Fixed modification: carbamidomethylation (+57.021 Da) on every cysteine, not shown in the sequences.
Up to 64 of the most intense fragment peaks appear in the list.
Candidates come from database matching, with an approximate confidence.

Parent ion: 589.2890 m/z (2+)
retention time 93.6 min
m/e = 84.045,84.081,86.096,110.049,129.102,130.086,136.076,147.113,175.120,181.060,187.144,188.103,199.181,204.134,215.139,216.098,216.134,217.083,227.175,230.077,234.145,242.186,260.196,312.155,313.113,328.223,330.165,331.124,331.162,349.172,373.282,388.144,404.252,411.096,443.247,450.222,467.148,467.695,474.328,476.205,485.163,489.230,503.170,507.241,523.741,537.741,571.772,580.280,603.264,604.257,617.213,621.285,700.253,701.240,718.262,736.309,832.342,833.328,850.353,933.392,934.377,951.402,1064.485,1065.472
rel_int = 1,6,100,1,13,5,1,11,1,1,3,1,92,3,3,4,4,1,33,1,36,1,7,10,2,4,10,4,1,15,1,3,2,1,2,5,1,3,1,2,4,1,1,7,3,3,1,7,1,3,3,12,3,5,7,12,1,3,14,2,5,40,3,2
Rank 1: LLTNDNGTN[Deamidated]SK - high
Molecular formula: C47H80N14O21
Monoisotopic mass: 1176.5622 Da
Error: +1.0 ppm
Backbone bonds with an ion: 10 of 10
Neutral mass: 1176.563 Da
Order not shown by the fragments: none
Peak identities: 84.081 [imm. K-NH3] | 86.096 [imm. L/I] | 129.102 [y1-H2O] | 130.086 [y1-NH3] | 147.113 [y1] | 187.144 [int LT-CO] | 188.103 [int TN-CO] | 199.181 [a2] | 215.139 [int LT] | 216.098 [int TN] | 216.134 [y2-H2O] | 217.083 [int TN[Deamidated]] | 227.175 [b2] | 230.077 [int ND] | 234.145 [y2] | 313.113 [int TND-H2O] | 328.223 [b3] | 331.124 [int TND] | 331.162 [y3-H2O] | 349.172 [y3] | 388.144 [int DNGT] | 450.222 [y4] | 467.695 [y9-NH3++] | 476.205 [y9++] | 489.230 [y5-H2O] | 507.241 [y5] | 523.741 [y10-H2O++] | 580.280 [precursor-H2O++] | 604.257 [y6-NH3] | 621.285 [y6] | 736.309 [y7] | 832.342 [y8-H2O] | 833.328 [y8-NH3] | 850.353 [y8] | 933.392 [y9-H2O] | 934.377 [y9-NH3] | 951.402 [y9] | 1064.485 [y10]

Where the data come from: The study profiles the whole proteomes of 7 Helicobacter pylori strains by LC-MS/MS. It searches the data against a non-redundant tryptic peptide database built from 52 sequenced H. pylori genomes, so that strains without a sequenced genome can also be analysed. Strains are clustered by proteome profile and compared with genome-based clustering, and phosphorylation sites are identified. The sample: organism: Helicobacter pylori. The proteins were cleaved with trypsin.